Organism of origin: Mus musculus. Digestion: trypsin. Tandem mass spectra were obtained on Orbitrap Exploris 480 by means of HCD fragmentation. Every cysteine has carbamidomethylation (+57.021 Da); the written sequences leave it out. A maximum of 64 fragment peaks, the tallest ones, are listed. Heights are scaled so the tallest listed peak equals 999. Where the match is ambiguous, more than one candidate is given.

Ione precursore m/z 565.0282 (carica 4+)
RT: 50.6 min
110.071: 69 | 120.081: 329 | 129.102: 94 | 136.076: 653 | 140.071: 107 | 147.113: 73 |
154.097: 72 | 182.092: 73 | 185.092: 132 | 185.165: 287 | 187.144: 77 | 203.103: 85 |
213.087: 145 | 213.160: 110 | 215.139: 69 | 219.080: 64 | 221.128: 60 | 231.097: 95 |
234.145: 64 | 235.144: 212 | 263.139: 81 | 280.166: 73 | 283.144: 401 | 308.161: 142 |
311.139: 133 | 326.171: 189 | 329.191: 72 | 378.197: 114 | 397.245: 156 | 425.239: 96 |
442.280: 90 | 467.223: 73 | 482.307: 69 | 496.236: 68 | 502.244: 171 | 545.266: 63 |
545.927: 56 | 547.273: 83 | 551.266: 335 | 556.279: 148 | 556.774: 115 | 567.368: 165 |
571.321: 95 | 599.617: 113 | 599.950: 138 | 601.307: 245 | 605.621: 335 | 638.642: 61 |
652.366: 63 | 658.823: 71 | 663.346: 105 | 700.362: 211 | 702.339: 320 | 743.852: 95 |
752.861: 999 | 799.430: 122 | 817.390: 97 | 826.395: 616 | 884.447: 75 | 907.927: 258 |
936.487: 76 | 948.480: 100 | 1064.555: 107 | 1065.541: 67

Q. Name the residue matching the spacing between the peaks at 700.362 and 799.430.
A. It works out to 99.068, which fits valine (V) (residue mass 99.068).

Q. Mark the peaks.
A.
- immonium H, 110.071
- immonium F, 120.081
- immonium Y, 136.076
- internal LV-CO, 185.165
- internal TL-CO, 187.144
- a2, 203.103
- b2-H2O, 213.087
- internal LV, 213.160
- internal TL, 215.139
- b2, 231.097
- internal VY-CO, 235.144
- internal VY, 263.139
- internal YF-CO, 283.144
- internal YF, 311.139
- b3-H2O, 326.171
- y3, 329.191
- b4-H2O, 425.239
- y4, 442.280
- y14³⁺, 502.244
- y15³⁺, 551.266
- y5, 571.321
- y11²⁺, 601.307
- y16³⁺, 605.621
- y17³⁺, 638.642
- y12²⁺, 658.823
- y6, 700.362
- y13²⁺, 702.339
- y14-H2O²⁺, 743.852
- y14²⁺, 752.861
- y7, 799.430
- y15-H2O²⁺, 817.390
- y15²⁺, 826.395
- y16²⁺, 907.927
- y8, 936.487
- y10, 1064.555

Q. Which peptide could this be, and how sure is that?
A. ETLVYFTSDHGAHVEELGPR (99%)

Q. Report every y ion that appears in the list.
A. y3, y4, y5, y6, y7, y8, y10, y11, y12, y13, y14, y15, y16 and y17.

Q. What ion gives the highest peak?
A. For m/z 752.861, the assignment is y14²⁺: the last 14 residues (TSDHGAHVEELGPR), charge 2+.

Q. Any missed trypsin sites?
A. Missed sites: 0.